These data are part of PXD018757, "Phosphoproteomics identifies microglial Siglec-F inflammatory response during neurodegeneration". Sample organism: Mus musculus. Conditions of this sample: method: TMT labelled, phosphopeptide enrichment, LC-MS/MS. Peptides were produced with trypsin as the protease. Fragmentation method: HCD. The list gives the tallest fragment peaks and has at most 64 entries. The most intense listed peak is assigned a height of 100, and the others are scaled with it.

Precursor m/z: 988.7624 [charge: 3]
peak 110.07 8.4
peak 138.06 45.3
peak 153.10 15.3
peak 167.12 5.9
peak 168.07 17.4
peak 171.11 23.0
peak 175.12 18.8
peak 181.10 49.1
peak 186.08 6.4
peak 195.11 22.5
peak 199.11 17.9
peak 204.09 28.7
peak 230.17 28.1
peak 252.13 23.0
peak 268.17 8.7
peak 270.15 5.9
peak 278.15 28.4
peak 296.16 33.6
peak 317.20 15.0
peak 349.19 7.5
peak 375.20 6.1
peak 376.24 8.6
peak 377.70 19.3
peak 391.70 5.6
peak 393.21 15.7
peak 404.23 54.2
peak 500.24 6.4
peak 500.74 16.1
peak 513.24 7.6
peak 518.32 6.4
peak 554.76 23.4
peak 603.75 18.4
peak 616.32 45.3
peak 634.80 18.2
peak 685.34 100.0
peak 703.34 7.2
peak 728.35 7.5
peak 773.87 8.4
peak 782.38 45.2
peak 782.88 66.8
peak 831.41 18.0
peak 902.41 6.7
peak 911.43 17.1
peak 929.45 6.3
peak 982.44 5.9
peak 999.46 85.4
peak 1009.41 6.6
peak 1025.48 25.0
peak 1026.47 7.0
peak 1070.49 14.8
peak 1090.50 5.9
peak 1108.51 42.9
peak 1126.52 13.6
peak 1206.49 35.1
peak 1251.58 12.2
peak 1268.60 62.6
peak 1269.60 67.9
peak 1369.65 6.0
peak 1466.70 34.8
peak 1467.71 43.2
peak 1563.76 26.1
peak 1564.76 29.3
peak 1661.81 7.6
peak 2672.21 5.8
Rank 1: [TMT6plex]-SSPDS[Phospho]PENT[Phospho]PPPTPTAPSSGSQHSGR 98%
Modifications: a TMT 6/10/11-plex tag on the N-terminus, phosphorylation on S5 and phosphorylation on T9
Elemental formula: C113[13C]4H185N34[15N]O51P2
Calculated monoisotopic mass: 2963.2538 Da
Precursor mass error: +3.9 ppm
Explained intensity: 70%
Cleavages seen: 13 of 25
Measured neutral mass: 2963.265 Da
Order not fixed by the main ion series: P3-D4, S5-E7, N8-P10, P14-T15, G20-G25
Explained peaks:
175.12,y1
728.35,y7
902.41,y9
999.46,y10
500.24,y10++
1070.49,y11
1268.60,y13
634.80,y13++
1369.65,y14
1466.70,y15
1563.76,y16
782.38,y16++
317.20,b1
404.23,b2
616.32,b4
1009.41,b7
982.44,y10-NH3
1251.58,y13-NH3
773.87,y16-NH3++
929.45,y19-H3PO4++
911.43,b7-H3PO4
1025.48,b8-H3PO4
1206.49,b9-H3PO4
376.24,a2
167.12,int PP-CO
171.11,int PT-CO
181.10,int PT-H2O
195.11,int PP
199.11,int PT
252.13,int PTA-H2O
270.15,int PTA
278.15,int PPT-H2O
296.16,int PPT
393.21,int PPPT
110.07,imm H
230.17,cleaved tag
782.88,y16++ iso1
1269.60,y13 iso1
1467.71,y15 iso1
1564.76,y16 iso1